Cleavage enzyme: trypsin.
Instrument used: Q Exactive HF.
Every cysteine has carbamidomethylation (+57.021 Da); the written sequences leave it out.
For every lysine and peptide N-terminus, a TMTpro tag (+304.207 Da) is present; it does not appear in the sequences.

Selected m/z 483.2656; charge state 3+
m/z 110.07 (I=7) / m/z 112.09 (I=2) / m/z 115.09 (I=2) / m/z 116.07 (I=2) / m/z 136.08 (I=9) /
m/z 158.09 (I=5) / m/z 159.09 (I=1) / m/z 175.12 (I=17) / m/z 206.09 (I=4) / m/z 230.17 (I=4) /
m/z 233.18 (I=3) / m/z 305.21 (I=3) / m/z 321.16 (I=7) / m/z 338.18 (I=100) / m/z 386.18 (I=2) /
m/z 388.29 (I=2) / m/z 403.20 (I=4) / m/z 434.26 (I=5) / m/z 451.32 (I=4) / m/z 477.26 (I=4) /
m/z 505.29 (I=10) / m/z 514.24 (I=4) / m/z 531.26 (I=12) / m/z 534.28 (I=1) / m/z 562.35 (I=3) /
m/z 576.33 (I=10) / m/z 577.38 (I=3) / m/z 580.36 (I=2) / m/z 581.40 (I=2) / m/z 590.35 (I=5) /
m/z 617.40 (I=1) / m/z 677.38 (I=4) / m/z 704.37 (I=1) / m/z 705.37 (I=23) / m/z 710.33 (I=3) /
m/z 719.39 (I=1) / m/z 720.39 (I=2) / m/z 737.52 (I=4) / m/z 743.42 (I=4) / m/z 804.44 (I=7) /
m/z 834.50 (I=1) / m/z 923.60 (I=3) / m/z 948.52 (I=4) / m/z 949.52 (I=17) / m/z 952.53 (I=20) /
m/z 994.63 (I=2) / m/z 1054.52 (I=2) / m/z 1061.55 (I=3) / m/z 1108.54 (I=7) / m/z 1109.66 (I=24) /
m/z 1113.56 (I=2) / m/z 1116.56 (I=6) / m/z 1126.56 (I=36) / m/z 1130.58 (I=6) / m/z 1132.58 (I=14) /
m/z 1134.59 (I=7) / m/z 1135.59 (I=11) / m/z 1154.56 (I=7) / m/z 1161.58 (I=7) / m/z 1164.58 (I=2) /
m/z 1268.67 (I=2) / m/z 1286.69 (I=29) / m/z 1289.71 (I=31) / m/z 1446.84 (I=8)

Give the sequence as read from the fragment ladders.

The precursor appears at m/z 483.2656 with charge 3+; its neutral mass is 1446.775 Da.

The y series is read from the C-terminus and starts from water plus a proton (19.018):
y1 175.12: +156.10 = R
y3 403.20: +228.08 = possibly M + P, or N + N
y4 531.26: +128.06 = Q
y6 743.42: +212.16 = possibly L/I + V
Taking the last y ion from MH+ leaves 704.36 = residues not identified by this step

The b-ion series, read from the N-terminus, with a start of 1.007 (one proton):
b1 434.26: +433.25 = E with the terminal +304.21
b2 505.29: +71.03 = A
b3 576.33: +71.04 = A
b4 705.37: +129.04 = E
b5 804.44: +99.07 = V

Joining the ladders at b 804.44 and y 531.26: 113.09 = L/I

Partial sequence: EAAEVLQ(228.08 Da)R. Read L as L or I.

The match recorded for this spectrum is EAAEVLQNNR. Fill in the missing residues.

The gap of 228.08 is NN, calculated 228.086.
The whole peptide comes to 1446.775 Da, against 1446.775 measured.

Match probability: 0.99
Identified fragments: b4 = 705.37, y1 = 175.12, y4 = 531.26, b3 = 576.33, b2 = 505.29, b5 = 804.44, y1-NH3 = 158.09, b1 = 434.26, y3 = 403.20, y6 = 743.42, precursor-H2O+++ = 477.26, y4-NH3 = 514.24, a4 = 677.38, tag ion = 305.21, Imm-R-NH3 = 112.09, y3-NH3 = 386.18